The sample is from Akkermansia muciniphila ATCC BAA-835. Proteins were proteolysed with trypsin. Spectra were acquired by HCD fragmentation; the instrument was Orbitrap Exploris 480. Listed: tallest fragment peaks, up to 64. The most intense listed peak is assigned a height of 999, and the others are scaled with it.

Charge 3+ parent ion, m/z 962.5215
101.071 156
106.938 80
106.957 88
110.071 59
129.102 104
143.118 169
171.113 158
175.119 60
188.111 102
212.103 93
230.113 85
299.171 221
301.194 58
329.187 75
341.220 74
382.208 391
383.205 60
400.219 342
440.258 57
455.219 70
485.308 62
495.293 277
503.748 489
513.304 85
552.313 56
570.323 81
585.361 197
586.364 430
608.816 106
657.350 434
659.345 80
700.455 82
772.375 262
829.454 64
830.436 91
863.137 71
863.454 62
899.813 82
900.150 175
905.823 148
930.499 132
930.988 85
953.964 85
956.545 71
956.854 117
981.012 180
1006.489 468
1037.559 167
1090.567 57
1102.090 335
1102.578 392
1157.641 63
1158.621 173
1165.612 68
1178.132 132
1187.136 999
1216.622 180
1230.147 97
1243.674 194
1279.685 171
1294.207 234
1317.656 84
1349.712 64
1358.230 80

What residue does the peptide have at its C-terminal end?
Lysine, symbol K.

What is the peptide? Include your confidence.
AVQTIGIEITSIKDVTPIPHN[Deamidated]GCRPPK
P(correct): 99%

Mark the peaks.
imm Q (101.071) | imm H (110.071) | y1-H2O (129.102) | a2 (143.118) | b2 (171.113) | internal QT-H2O (212.103) | internal QT (230.113) | b3 (299.171) | y3 (341.220) | b4-H2O (382.208) | b4 (400.219) | y8++ (455.219) | a5 (485.308) | b5-H2O (495.293) | y9++ (503.748) | b5 (513.304) | b6-H2O (552.313) | b6 (570.323) | y11++ (608.816) | y6 (657.350) | y12++ (659.345) | y7 (772.375) | y15++ (830.436) | y24+++ (863.137) | y25+++ (905.823) | y17++ (930.499) | precursor-NH3+++ (956.854) | y18++ (981.012) | y9 (1006.489) | y19++ (1037.559) | y20++ (1102.090) | y21++ (1158.621) | y22-H2O++ (1178.132) | y22++ (1187.136) | y11 (1216.622) | y23++ (1243.674) | y24++ (1294.207) | y12 (1317.656) | y25-NH3++ (1349.712) | y25++ (1358.230)